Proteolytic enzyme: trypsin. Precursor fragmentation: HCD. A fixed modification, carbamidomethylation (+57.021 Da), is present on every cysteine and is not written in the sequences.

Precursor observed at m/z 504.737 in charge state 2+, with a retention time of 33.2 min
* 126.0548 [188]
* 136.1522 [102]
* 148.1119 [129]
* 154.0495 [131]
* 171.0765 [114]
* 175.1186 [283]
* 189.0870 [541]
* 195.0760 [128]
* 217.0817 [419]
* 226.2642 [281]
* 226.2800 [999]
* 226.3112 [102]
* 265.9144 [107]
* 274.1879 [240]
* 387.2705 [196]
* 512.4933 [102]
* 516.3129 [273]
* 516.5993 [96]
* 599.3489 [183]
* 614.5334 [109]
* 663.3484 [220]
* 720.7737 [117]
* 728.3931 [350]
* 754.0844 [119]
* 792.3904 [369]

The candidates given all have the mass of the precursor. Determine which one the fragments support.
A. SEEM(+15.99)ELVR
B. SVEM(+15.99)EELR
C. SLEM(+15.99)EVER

Final answer: A, SEEM(+15.99)ELVR. b and y ions with a match: 7 for A, 1 for B and 1 for C.

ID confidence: 99%
Labelled peaks: 175.1186 y1, 189.0870 a2, 217.0817 b2, 274.1879 y2, 387.2705 y3, 516.3129 y4, 599.3489 y5-CH4SO, 663.3484 y5, 728.3931 y6-CH4SO, 792.3904 y6